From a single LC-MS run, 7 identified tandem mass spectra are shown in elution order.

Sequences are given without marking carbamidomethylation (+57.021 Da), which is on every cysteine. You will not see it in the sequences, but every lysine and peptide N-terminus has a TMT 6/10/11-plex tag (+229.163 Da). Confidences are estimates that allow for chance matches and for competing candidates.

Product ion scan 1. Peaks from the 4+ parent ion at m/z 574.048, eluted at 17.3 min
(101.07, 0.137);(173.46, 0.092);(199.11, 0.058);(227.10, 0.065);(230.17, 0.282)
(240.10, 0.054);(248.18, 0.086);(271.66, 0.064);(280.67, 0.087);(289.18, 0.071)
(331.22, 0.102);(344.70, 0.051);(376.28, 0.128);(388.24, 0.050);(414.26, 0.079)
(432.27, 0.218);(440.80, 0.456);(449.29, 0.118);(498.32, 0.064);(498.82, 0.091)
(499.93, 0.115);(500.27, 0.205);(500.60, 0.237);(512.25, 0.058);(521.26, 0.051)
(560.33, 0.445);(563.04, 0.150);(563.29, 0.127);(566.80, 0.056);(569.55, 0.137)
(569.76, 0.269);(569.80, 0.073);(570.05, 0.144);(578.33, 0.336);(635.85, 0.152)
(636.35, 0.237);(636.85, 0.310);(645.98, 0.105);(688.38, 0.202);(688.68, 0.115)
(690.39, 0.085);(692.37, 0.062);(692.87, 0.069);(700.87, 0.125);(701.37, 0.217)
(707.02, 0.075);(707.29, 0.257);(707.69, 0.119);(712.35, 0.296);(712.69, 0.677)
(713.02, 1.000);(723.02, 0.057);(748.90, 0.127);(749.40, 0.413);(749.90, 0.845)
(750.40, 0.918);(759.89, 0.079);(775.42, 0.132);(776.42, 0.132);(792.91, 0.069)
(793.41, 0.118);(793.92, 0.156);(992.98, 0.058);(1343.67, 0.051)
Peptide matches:
1. TTQQSPEDCDFKK and a sodium ion in place of a proton (+21.982 Da), position not fixed by the fragments [90%]
Organism: Homo sapiens
Matched peaks: 440.80 = y3++, 560.33 = b3, 578.33 = y5++, 636.85 = y6++ iso2, 230.17 = tag ion, 636.35 = y6++ iso1, 432.27 = b2, 688.38 = b4, 635.85 = y6++, 101.07 = immonium Q, 569.55 = parent-H2O++++, 776.42 = b5 iso1, 775.42 = b5, 376.28 = y1, 331.22 = b1, 759.89 = y8++, 414.26 = b2-H2O, 498.32 = y4++

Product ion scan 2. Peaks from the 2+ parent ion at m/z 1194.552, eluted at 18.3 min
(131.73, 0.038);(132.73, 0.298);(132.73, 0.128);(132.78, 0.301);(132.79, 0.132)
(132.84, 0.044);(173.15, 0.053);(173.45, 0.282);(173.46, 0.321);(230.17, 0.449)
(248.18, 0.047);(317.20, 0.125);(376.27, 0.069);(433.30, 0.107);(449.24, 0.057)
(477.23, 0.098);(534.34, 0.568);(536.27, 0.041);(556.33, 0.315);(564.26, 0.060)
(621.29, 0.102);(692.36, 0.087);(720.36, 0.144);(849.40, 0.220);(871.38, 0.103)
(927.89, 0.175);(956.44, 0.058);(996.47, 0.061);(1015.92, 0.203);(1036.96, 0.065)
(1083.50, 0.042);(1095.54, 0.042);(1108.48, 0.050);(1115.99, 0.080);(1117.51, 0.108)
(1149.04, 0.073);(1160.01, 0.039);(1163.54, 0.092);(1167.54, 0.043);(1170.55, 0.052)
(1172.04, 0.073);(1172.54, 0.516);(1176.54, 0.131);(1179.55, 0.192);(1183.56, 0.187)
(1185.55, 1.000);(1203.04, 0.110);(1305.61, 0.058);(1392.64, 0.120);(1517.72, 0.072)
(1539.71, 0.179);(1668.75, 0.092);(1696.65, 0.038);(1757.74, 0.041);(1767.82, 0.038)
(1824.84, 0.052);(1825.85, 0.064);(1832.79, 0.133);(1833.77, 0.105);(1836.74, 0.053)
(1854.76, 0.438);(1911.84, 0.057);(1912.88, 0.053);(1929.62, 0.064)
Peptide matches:
1. SCSGVEFSTSGSSNTDTGK plus a sodium ion in place of a proton (+21.982 Da), site not determined [90%]
Organism: Homo sapiens
Matched peaks: 1185.55 = parent-H2O++, 534.34 = y3, 230.17 = tag ion, 1854.76 = b16, 849.40 = b6, 1539.71 = y13, 720.36 = b5, 317.20 = b1, 1392.64 = y12, 433.30 = y2, 621.29 = b4, 477.23 = b2, 1668.75 = y14, 692.36 = a5, 376.27 = y1, 1825.85 = y16 iso1, 996.47 = b7, 564.26 = b3, 1305.61 = y11, 956.44 = y17++, 449.24 = a2, 1836.74 = b16-H2O, 1824.84 = y16, 1083.50 = b8, 536.27 = a3, 1767.82 = y15

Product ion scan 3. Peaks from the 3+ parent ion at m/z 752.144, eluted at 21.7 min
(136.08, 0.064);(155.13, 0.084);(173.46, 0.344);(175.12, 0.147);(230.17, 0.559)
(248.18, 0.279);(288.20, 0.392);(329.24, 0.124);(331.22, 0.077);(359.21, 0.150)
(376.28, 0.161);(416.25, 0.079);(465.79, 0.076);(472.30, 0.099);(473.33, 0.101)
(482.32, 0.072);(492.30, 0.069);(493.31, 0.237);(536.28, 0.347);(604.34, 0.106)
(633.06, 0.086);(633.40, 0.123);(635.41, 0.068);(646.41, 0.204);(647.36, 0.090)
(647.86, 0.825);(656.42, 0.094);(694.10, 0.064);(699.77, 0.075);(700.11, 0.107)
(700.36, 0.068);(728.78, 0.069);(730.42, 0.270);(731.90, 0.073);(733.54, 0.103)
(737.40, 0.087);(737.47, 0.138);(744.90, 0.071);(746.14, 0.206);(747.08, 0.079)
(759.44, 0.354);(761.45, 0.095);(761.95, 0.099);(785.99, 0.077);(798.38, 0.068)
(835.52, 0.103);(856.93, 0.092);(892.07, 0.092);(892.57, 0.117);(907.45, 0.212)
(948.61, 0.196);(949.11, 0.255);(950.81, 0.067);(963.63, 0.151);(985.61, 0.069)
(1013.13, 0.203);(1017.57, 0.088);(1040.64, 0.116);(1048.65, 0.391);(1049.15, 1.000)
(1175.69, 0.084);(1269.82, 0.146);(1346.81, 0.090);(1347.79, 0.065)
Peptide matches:
1. EIIVIKDTEKK plus a sodium ion in place of a proton (+21.982 Da), site not determined [90%]
Organism: Homo sapiens
Matched peaks: 230.17 = tag ion, 949.11 = y10++ iso1, 493.31 = y4++, 746.14 = parent-H2O+++, 948.61 = y10++, 376.28 = y1, 359.21 = b1, 1269.82 = b7, 892.57 = y9++ iso1, 733.54 = y2, 835.52 = y8++, 472.30 = b2, 761.95 = b9++ iso1, 761.45 = b9++, 892.07 = y9++, 331.22 = a1, 785.99 = y7++, 985.61 = y4, 635.41 = b7++

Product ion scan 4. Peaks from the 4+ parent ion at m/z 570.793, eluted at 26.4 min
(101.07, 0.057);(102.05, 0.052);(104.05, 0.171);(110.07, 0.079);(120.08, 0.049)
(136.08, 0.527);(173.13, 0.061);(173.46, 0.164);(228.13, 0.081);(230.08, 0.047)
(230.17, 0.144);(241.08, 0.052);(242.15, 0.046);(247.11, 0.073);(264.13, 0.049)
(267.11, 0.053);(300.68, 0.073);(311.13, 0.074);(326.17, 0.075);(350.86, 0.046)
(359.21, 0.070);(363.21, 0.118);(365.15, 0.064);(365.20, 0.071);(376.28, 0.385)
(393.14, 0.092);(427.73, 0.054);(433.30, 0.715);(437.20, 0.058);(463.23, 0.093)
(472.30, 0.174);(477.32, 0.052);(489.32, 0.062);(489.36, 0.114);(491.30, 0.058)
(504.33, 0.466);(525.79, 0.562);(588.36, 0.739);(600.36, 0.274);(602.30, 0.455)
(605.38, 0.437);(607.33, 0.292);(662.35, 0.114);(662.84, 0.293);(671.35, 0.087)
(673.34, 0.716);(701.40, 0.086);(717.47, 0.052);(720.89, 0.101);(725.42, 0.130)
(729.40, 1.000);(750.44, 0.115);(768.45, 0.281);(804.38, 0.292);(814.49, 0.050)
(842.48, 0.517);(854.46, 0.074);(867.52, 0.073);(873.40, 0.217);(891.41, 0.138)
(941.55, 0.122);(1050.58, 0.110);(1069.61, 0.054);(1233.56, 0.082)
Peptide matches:
1. GEADAM(ox)SLDGGYVYTAGK with an M+1 precursor [90%]
Organism: Homo sapiens
Matched peaks: 588.36 = y4-NH3, 673.34 = b5, 433.30 = y2, 136.08 = immonium Y, 504.33 = y3, 602.30 = b4, 605.38 = y4, 376.28 = y1, 768.45 = y5, 104.05 = immonium M, 230.17 = tag ion, 750.44 = y5-H2O, 393.14 = internal DGGY, 867.52 = y6, 102.05 = immonium E, 230.08 = internal DGG

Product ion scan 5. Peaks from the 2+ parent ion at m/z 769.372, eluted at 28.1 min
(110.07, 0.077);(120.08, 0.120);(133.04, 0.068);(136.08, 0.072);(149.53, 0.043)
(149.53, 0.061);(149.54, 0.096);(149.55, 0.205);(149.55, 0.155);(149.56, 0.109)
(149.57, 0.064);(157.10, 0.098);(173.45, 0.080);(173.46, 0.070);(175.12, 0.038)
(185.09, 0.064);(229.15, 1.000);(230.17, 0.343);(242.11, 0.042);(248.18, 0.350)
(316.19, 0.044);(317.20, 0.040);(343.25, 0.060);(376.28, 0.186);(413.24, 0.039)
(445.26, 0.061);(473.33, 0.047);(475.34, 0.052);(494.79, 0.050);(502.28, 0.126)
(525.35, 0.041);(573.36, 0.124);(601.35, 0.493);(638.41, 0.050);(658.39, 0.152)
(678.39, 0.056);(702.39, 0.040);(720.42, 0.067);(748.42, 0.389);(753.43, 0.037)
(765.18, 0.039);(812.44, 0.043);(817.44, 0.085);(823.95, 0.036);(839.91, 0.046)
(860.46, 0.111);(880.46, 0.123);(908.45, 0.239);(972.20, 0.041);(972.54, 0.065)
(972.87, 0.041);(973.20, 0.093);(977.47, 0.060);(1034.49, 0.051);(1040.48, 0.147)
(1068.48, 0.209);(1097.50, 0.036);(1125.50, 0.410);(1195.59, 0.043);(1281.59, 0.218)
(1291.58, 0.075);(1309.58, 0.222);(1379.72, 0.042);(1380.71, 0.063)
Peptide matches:
1. SQGVFCCGPSPL [99%]
Organism: Homo sapiens
Matched peaks: 229.15 = y2, 601.35 = b4, 1125.50 = b8, 748.42 = b5, 230.17 = tag ion, 908.45 = b6, 1309.58 = b10, 1281.59 = a10, 1068.48 = b7, 1040.48 = a7, 502.28 = b3, 573.36 = a4, 880.46 = a6, 120.08 = immonium F, 157.10 = internal GV, 1291.58 = b10-H2O, 133.04 = immonium C(cam), 720.42 = a5, 185.09 = internal PS, 445.26 = b2, 316.19 = y3, 242.11 = internal GPS, 317.20 = b1, 413.24 = y4, 1097.50 = a8

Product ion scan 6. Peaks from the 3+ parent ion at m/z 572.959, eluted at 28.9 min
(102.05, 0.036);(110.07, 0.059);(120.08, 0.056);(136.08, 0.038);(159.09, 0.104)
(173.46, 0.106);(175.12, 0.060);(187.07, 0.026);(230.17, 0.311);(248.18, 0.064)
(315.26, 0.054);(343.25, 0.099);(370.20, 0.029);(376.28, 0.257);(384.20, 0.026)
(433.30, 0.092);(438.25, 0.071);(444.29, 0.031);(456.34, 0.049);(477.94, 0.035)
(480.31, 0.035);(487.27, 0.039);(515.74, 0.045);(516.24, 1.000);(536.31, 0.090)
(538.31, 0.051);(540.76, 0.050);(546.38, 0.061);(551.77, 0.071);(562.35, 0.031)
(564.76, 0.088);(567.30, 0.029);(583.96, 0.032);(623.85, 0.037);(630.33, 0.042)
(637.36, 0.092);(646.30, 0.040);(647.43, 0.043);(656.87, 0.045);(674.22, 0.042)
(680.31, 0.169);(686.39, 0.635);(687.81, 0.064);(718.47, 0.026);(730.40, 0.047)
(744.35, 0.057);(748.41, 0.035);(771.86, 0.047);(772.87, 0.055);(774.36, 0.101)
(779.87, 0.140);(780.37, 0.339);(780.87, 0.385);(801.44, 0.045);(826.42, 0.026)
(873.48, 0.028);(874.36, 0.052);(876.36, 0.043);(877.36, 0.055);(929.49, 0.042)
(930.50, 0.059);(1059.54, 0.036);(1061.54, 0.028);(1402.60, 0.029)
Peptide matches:
1. ILDDWGETCK with a sodium ion in place of a proton (+21.982 Da) (unlocalised) [90%]
Organism: Homo sapiens
Matched peaks: 516.24 = y6++, 686.39 = b4, 230.17 = tag ion, 376.28 = y1, 159.09 = immonium W, 343.25 = b1, 637.36 = y3, 536.31 = y2, 687.81 = y9++, 315.26 = a1, 456.34 = b2, 929.49 = b6

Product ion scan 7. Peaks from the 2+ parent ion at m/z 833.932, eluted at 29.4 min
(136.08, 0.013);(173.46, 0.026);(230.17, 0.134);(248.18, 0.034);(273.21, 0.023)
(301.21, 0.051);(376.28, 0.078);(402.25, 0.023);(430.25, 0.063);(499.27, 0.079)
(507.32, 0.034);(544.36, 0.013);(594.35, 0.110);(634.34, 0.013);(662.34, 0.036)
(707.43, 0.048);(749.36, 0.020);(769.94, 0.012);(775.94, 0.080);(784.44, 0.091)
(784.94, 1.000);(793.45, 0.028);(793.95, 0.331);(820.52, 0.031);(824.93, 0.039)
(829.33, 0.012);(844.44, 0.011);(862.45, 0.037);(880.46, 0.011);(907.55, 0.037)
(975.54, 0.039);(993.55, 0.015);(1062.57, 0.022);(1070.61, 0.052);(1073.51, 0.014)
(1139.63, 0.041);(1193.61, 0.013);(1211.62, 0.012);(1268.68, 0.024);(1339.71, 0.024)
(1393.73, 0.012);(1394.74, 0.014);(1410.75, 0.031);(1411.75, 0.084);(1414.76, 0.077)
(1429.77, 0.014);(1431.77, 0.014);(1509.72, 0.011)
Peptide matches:
1. AES(ph)YSLISMK [99%]
Organism: Homo sapiens
Matched peaks: 784.94 = parent-H3PO4++, 230.17 = tag ion, 594.35 = y3, 499.27 = b3-H3PO4, 376.28 = y1, 430.25 = b2, 1070.61 = y7, 301.21 = b1, 707.43 = y4, 1139.63 = y8-H3PO4, 975.54 = b7-H3PO4, 824.93 = parent-H2O++, 862.45 = b6-H3PO4, 907.55 = y6, 662.34 = b4-H3PO4, 507.32 = y2, 820.52 = y5, 1268.68 = y9-H3PO4, 402.25 = a2, 273.21 = a1, 1062.57 = b8-H3PO4, 749.36 = b5-H3PO4, 1073.51 = b7, 1193.61 = b9-H3PO4, 136.08 = immonium Y, 829.33 = b5-H2O

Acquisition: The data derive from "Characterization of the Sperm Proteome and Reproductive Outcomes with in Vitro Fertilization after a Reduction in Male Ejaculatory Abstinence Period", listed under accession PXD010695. Sampled organism(s): Homo sapiens. Sample conditions: material: sperm from semen; clinical group: normal. Enzymatic digestion was performed using trypsin. Instrument: Orbitrap Fusion, HCD.